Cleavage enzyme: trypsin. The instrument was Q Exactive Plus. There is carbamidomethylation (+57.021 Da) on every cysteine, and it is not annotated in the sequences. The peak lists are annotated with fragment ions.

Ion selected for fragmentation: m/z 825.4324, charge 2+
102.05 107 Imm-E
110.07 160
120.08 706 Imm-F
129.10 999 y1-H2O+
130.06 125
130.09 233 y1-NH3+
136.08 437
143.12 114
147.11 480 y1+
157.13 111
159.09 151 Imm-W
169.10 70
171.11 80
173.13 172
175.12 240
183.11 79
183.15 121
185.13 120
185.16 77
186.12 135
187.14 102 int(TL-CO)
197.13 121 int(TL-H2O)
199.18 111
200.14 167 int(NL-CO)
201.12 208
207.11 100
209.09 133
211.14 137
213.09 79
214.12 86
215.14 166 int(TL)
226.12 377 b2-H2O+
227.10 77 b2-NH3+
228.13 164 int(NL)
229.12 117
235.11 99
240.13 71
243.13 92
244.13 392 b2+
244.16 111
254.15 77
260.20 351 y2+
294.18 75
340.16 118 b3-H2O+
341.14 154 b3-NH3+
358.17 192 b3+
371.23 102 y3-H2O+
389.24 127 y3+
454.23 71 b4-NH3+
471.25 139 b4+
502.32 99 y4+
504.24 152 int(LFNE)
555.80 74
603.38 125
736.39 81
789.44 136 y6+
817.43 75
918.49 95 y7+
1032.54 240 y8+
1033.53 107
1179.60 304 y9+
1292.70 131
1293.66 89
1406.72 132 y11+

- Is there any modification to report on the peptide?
  The answer is no.

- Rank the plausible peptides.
  1. DKNLFNEWTLELK (0.99)

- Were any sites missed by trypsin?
  1, on the C-terminal side of K2.

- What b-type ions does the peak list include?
  b2, b3 and b4.

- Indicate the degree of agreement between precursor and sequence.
  Expected m/z 825.4303; deviation +2.5 ppm.

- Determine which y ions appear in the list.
  y1, y2, y3, y4, y6, y7, y8, y9 and y11.